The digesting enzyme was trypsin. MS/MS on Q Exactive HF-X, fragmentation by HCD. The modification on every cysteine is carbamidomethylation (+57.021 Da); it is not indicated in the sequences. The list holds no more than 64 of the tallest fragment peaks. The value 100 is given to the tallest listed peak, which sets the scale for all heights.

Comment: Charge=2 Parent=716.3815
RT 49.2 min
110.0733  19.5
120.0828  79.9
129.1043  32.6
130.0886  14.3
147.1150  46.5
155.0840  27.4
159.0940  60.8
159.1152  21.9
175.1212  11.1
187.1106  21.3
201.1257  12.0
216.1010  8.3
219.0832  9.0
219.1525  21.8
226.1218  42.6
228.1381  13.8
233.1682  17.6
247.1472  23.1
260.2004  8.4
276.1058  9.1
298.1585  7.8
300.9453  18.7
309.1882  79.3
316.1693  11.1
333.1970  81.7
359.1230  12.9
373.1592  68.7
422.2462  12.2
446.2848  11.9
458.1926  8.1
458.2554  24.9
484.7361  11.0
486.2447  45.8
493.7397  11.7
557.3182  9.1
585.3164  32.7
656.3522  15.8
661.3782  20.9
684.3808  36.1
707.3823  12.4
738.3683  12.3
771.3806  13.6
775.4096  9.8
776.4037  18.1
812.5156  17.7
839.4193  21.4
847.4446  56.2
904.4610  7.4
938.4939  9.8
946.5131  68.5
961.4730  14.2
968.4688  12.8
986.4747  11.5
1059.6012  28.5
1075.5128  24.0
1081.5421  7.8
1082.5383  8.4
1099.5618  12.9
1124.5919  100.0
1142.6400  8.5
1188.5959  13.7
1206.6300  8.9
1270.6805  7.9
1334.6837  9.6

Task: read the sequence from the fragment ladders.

Precursor at m/z 716.3815 and 2+, hence neutral mass 1430.748 Da.

The y ladder begins at 19.018 (water plus a proton) and is read from the C-terminus:
y1 147.1150: +128.0972 = K
y2 333.1970: +186.0820 = W
y3 446.2848: +113.0878 = L/I
y5 661.3782: +215.0934 = a gap that may be N + T, or Q + S (this step gives no order)
y6 776.4037: +115.0255 = D
y7 847.4446: +71.0409 = A
y8 946.5131: +99.0685 = V
y9 1059.6012: +113.0881 = L/I
y10 1206.6300: +147.0288 = M(+15.99)
y? 1334.6837: +128.0537 = a gap that may be Q, or A + G (this step gives no order)
From the last y ion to the whole peptide (MH+): 97.07 = P

b-ion ladder, read starting at the N-terminus, from a single proton (1.007):
b2 155.0840: +154.0767 = a gap that may be G + P (this step gives no order)
b3 226.1218: +71.0378 = A
b4 373.1592: +147.0374 = M(+15.99)
b5 486.2447: +113.0855 = L/I
b6 585.3164: +99.0717 = V
b7 656.3522: +71.0358 = A
b8 771.3806: +115.0284 = D
b10 986.4747: +215.0941 = a gap that may be N + T, or Q + S (this step gives no order)
b11 1099.5618: +113.0871 = L/I
Delta mass, final b ion to full peptide (MH+ minus water): 314.18 = a gap that may be K + W (this step gives no order)

Between the cleavages of b 155.0840 and y 1334.6837, by the precursor mass: 57.00 = G

The steps fix PGAM(ox)LVAD[gap 215.0941]LWK, where a mass stands for residues that they leave open. I and L are not distinguished.

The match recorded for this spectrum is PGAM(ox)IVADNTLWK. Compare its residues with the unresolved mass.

215.0941 Da is NT, whose residues add up to 215.091.
Calculated mass 1430.723 Da; observed 1430.748 Da.

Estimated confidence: 99%
Annotation:
mz,ion
129.10,y1-H2O
130.09,y1-NH3
147.12,y1
155.08,b2
159.09,imm. W
216.10,NT internal
219.08,AM(ox) internal
226.12,b3
276.11,GAM(ox) internal
316.17,y2-NH3
333.20,y2
373.16,b4
422.25,b5-CH4SO
446.28,y3
486.24,b5
557.32,a6
585.32,b6
656.35,b7
661.38,y5
684.38,precursor-CH4SO^2
707.38,b8-CH4SO
771.38,b8
776.40,y6
847.44,y7
946.51,y8
968.47,b10-H2O
986.47,b10
1059.60,y9
1081.54,b11-H2O
1082.54,b11-NH3
1099.56,b11
1142.64,y10-CH4SO
1206.63,y10
1334.68,y12